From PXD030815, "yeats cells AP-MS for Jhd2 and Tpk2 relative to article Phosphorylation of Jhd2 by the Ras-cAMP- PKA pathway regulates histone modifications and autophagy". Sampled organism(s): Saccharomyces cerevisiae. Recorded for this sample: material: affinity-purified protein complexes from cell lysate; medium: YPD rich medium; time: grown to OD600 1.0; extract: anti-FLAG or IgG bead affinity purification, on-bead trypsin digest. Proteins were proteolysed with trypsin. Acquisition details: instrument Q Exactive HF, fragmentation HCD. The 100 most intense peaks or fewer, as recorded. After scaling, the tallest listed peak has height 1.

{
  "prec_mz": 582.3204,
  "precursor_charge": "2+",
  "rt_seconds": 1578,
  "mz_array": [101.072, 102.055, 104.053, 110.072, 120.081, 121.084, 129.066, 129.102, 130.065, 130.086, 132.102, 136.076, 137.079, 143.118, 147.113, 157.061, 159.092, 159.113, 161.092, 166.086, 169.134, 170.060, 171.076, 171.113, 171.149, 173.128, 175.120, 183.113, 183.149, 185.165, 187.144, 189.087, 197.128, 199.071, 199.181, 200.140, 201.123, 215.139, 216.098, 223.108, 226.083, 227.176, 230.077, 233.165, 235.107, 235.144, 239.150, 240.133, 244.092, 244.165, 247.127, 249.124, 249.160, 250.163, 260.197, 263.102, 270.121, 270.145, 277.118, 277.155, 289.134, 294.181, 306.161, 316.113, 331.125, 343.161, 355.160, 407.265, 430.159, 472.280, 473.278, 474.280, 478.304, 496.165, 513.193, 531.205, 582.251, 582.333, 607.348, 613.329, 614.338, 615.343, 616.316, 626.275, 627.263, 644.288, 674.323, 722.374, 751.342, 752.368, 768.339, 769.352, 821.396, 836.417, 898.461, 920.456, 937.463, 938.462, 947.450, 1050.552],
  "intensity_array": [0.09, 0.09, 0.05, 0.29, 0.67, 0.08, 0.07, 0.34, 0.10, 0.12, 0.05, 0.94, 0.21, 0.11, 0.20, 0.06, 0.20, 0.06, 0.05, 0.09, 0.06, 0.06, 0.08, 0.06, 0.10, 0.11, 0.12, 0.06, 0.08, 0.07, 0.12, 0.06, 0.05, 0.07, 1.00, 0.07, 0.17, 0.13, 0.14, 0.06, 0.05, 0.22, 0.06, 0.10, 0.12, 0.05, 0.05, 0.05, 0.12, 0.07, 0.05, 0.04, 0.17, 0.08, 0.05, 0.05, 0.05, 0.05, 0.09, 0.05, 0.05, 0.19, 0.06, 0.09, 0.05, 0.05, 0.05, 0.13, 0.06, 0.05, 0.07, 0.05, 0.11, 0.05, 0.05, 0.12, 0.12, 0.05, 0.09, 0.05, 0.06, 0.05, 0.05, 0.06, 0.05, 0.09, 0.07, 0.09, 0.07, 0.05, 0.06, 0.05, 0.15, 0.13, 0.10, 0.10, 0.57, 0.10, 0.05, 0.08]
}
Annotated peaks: 147.113 y1, 294.181 y2, 407.265 y3, 478.304 y4, 607.348 y5, 722.374 y6, 836.417 y7, 937.463 y8, 1050.552 y9, 227.176 b2, 129.102 y1-H2O, 130.086 y1-NH3, 277.155 y2-NH3, 199.181 a2, 316.113 internal DEA, 331.125 internal TND, 430.159 internal NDEA, 102.055 imm(E), 120.081 imm(F), 121.084 imm(F) isotope, 938.462 y8 isotope
Best match: IITNDEALFK [99%]
Molecular formula: C53H86N12O17 | Monoisotopic mass: 1162.6234 Da | Explained intensity: 38% | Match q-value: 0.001 | From protein: ATP-dependent 6-phosphofructokinase subunit alpha (PFK1, P16861) | Residues: 15-24 | Taxon: Saccharomyces cerevisiae | Precursor neutral mass: 1162.626 Da | Cleavage: one end was not made by the enzyme